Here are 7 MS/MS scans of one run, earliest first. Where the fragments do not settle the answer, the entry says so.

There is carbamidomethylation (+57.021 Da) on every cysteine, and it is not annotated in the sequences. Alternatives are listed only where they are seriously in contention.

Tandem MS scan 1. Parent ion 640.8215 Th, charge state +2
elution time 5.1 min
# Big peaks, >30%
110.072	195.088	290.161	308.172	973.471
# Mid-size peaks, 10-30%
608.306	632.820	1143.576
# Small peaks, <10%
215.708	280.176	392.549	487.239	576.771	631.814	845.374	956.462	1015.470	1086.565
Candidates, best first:
  HGIPANSRDEGK (prob. 90%)
PTMs: none
Elemental formula: C52H85N19O19
Monoisotopic mass: 1279.6269 Da
Organism: Frankia alni
Order taken from the database: P4-K12
Matched peaks:
ion	m/z
y9	973.471
y9++	487.239
y11	1143.576
b2	195.088
b3	308.172
b3-H2O	290.161
a3	280.176
precursor-H2O++	631.814
Imm-H	110.072

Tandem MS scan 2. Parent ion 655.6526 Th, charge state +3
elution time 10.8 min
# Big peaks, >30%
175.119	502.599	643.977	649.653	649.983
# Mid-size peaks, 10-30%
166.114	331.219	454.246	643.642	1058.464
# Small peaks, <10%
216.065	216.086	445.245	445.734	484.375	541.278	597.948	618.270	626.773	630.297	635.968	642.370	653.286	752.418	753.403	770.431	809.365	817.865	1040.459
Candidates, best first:
  QTDDGRFTHHGAPVDRR (prob. 90%)
PTMs: none
Elemental formula: C81H125N31O27
Monoisotopic mass: 1963.9361 Da
Organism: Frankia alni
Order taken from the database: Q1-D4, G5-H9, P13-D15
Matched peaks:
ion	m/z
y1	175.119
y2	331.219
y2++	166.114
y5	642.370
y7	770.431
y8++	454.246
y13++	753.403
b9	1058.464
b11++	626.773
b15++	817.865
y7-H2O	752.418
y8-H2O++	445.245
y8-NH3++	445.734
b9-H2O	1040.459
b11-NH3++	618.270
b12-H2O++	653.286
b15-NH3++	809.365
precursor-H2O+++	649.653
precursor-NH3+++	649.983

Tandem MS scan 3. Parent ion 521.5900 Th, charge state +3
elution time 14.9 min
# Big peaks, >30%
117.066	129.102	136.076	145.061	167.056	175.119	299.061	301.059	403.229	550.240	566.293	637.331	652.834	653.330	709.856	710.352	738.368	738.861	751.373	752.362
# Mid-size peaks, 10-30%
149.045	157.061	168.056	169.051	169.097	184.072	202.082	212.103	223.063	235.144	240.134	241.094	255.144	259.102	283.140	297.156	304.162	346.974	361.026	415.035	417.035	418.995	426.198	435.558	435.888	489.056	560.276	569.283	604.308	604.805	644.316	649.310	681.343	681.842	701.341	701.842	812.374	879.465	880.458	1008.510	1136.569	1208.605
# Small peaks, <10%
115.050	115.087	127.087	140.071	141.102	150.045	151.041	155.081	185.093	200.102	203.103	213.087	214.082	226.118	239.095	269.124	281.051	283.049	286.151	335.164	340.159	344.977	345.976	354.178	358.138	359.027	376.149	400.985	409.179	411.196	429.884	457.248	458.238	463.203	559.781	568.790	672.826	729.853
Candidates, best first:
  SGGGPAQEKNAYVER (prob. 99%)
PTMs: none
Elemental formula: C65H103N21O24
Monoisotopic mass: 1561.7485 Da
Organism: Frankia alni
Order taken from the database: none
Matched peaks:
ion	m/z
y1	175.119
y2	304.162
y3	403.229
y4	566.293
y5	637.331
y6	751.373
y7	879.465
y8	1008.510
y9	1136.569
y9++	568.790
y10++	604.308
y11++	652.834
y12++	681.343
y13++	709.856
y14++	738.368
b2	145.061
b3	202.082
b4	259.102
y2-H2O	286.151
y9-H2O++	559.781
y9-NH3++	560.276
y11-NH3++	644.316
y12-NH3++	672.826
y13-NH3++	701.341
y14-NH3++	729.853
b3-H2O	184.072
b4-H2O	241.094
b6-H2O	409.179
a2	117.066
int(GG)	115.050
int(GP-CO)	127.087
int(PA-CO)	141.102
int(GP)	155.081
int(PA)	169.097
int(AQ)	200.102
int(GGP)	212.103
int(GPA)	226.118
int(GGGP)	269.124
int(GGPA)	283.140
int(PAQ)	297.156
int(GPAQ)	354.178
int(PAQE)	426.198
Imm-Y	136.076
y10++ M+1	604.805
y11++ M+1	653.330
y12++ M+1	681.842
y13-NH3++ M+1	701.842
y13++ M+1	710.352

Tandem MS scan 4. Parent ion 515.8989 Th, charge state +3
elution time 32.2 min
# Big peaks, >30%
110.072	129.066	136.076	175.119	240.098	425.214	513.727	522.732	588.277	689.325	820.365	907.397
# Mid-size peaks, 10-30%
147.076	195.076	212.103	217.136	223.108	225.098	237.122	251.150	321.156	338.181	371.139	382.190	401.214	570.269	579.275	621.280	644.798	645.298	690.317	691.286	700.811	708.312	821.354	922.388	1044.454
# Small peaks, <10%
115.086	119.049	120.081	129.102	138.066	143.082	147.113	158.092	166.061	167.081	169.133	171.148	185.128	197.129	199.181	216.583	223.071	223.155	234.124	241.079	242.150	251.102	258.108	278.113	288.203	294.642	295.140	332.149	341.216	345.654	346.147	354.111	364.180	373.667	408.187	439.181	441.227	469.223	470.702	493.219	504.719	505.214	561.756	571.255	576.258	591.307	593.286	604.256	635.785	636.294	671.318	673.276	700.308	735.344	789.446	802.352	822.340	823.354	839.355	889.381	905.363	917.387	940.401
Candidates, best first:
  EQMLHSMTYSYR (prob. 99%)
PTMs: none
Elemental formula: C66H100N18O21S2
Monoisotopic mass: 1544.6752 Da
Organism: Frankia alni
Order taken from the database: E1-Q2
Matched peaks:
ion	m/z
y1	175.119
y2	338.181
y3	425.214
y4	588.277
y4++	294.642
y5	689.325
y6	820.365
y7	907.397
y8	1044.454
y8++	522.732
y9++	579.275
y10++	644.798
b2	258.108
y1-NH3	158.092
y2-NH3	321.156
y3-NH3	408.187
y4-H2O	570.269
y4-NH3	571.255
y5-H2O	671.318
y6-H2O	802.352
y7-H2O	889.381
y8-H2O++	513.727
y10-H2O++	635.785
y11-NH3++	700.308
b2-H2O	240.098
b2-NH3	241.079
b3-H2O	371.139
b5-H2O	621.280
b6-H2O	708.312
b7-H2O	839.355
b8-H2O	940.401
b8-H2O++	470.702
int(YS-CO)	223.108
int(LH-CO)	223.155
int(HS)	225.098
int(YS)	251.102
int(LH)	251.150
int(MLH)	382.190
int(MLHS)	469.223
Imm-H	110.072
Imm-Y	136.076
y10++ M+1	645.298
y11-NH3++ M+1	700.811

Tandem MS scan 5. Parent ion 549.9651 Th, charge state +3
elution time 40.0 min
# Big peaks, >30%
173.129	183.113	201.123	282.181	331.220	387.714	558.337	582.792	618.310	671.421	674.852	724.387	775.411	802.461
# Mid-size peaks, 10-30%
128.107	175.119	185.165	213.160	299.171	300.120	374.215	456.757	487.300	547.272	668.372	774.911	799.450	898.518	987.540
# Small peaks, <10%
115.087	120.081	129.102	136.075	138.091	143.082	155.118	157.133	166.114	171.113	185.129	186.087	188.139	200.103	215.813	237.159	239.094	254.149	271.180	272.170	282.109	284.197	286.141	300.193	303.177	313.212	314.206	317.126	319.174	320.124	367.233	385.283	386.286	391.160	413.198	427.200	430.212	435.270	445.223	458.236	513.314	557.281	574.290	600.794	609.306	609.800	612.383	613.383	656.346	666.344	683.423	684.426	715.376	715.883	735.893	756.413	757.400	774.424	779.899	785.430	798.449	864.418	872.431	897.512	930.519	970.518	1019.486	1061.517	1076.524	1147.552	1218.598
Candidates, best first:
  VTVIAAGFDTVQDRR (prob. 99%)
PTMs: none
Elemental formula: C71H118N22O23
Monoisotopic mass: 1646.8740 Da
Organism: Frankia alni
Order taken from the database: G7-F8, T10-D13
Matched peaks:
ion	m/z
y1	175.119
y2	331.220
y2++	166.114
y6	774.424
y6++	387.714
y7++	445.223
y9++	547.272
y10++	582.792
y11++	618.310
y12++	674.852
y13++	724.387
y14++	774.911
b2	201.123
b3	300.193
y2-H2O	313.212
y4-NH3	557.281
y5-NH3	656.346
y6-H2O	756.413
y6-NH3	757.400
y8-NH3	1019.486
y10-NH3	1147.552
y11-NH3	1218.598
y11-H2O++	609.306
y11-NH3++	609.800
y12-NH3++	666.344
y13-H2O++	715.376
b2-H2O	183.113
b3-H2O	282.181
a2	173.129
int(AA-CO)	115.087
int(AA)	143.082
int(IA-CO)	157.133
int(IA)	185.129
int(VI-CO)	185.165
int(AAG)	200.103
int(VI)	213.160
int(VIA)	284.197
int(TVI)	314.206
int(GFD)	320.124
int(AGFD)	391.160
Imm-F	120.081
y13-H2O++ M+1	715.883
y14++ M+1	775.411
Probable co-eluting peptide: TVVDAVGLAPR, charge 2, m/z 549.32; its peaks: y2 272.170, y5 513.314, y6 612.383, y7 683.423, y8 798.449, y9 897.512

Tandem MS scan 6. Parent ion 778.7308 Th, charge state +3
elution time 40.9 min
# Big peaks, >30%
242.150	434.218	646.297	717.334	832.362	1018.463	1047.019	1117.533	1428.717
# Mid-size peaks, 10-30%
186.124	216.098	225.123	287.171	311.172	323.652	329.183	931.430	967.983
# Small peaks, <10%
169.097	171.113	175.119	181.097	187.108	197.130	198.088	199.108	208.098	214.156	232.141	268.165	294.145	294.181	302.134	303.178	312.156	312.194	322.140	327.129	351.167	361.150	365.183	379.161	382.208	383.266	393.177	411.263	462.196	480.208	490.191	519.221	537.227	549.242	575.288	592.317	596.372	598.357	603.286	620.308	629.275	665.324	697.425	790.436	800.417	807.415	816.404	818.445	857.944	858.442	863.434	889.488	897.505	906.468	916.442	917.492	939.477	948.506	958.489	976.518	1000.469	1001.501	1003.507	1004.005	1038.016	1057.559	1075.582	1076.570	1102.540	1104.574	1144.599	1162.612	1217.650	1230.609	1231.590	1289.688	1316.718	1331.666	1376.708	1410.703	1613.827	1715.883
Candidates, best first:
  LQSAGYTGKPTIVSVDAPDMAGR (prob. 99%)
PTMs: none
Elemental formula: C100H164N28O34S
Monoisotopic mass: 2333.1685 Da
Organism: Frankia alni
Order taken from the database: L1-Q2, G8-K9
Matched peaks:
ion	m/z
y1	175.119
y2	232.141
y3	303.178
y4	434.218
y5	549.242
y6	646.297
y6++	323.652
y7	717.334
y8	832.362
y9	931.430
y10	1018.463
y11	1117.533
y12	1230.609
y13	1331.666
y14	1428.717
y16	1613.827
y16++	807.415
y17++	857.944
y18++	939.477
y19++	967.983
y21++	1047.019
b2	242.150
b3	329.183
b6	620.308
b9	906.468
b11	1104.574
b12	1217.650
b13	1316.718
y6-NH3	629.275
y14-H2O	1410.703
y21-H2O++	1038.016
y22-NH3++	1102.540
b2-NH3	225.123
b3-H2O	311.172
b3-NH3	312.156
b4-H2O	382.208
b16-H2O++	800.417
a2	214.156
a11	1076.570
int(AP)	169.097
int(PT-CO)	171.113
int(PT-H2O)	181.097
int(GK)	186.124
int(VS)	187.108
int(QS-H2O)	198.088
int(PT)	199.108
int(QS)	216.098
int(TGK)	287.171
int(PTI-H2O)	294.181
int(SVD)	302.134
int(PTI)	312.194
int(GYT)	322.140
int(SAGY)	379.161
int(AGYT)	393.177
int(PTIV)	411.263
y17++ M+1	858.442

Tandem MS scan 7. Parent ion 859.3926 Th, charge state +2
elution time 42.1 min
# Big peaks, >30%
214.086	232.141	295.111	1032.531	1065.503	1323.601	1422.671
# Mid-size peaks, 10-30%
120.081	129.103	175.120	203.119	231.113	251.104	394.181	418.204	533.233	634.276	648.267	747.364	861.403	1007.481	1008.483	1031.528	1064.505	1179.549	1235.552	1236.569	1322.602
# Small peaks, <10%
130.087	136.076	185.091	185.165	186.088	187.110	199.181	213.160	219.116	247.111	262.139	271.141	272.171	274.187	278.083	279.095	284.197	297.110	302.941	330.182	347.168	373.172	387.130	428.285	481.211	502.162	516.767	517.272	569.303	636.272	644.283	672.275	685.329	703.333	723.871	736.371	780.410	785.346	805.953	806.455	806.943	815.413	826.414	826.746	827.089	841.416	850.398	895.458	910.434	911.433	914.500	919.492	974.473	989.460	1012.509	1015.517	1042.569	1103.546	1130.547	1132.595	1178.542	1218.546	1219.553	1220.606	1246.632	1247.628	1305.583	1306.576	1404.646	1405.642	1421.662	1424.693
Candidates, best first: unknown

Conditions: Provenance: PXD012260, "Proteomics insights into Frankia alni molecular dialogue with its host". This one is from Frankia alni ACN14a. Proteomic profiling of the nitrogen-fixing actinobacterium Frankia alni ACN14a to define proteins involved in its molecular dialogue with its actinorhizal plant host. Experimental condition: strain: ACN14a. Proteins were subjected to digestion with trypsin. Source instrument: Q Exactive.